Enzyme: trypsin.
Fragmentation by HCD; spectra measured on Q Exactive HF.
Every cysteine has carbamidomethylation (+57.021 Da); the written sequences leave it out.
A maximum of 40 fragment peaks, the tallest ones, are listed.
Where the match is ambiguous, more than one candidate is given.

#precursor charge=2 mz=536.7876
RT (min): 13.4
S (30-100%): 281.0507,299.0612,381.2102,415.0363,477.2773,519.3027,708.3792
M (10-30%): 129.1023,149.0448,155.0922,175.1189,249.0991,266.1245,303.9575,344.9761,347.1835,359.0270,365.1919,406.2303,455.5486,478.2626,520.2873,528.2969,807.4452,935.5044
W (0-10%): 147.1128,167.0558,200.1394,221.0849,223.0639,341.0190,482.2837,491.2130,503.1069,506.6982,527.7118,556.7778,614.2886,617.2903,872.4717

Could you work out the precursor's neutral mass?
Evaluating 2 × (m/z − 1.00728) gives 1071.561 Da.

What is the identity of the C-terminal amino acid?
Arginine [R].

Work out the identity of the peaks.
175.12 y1, 249.10 b2-NH3, 266.12 b2, 347.18 b3-H2O, 365.19 b3, 482.28 y4, 708.38 y6, 807.45 y7, 935.50 y8

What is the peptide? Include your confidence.
1. HQVPEGLHR | 99%

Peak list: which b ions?
b2 and b3.

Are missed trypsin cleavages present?
None.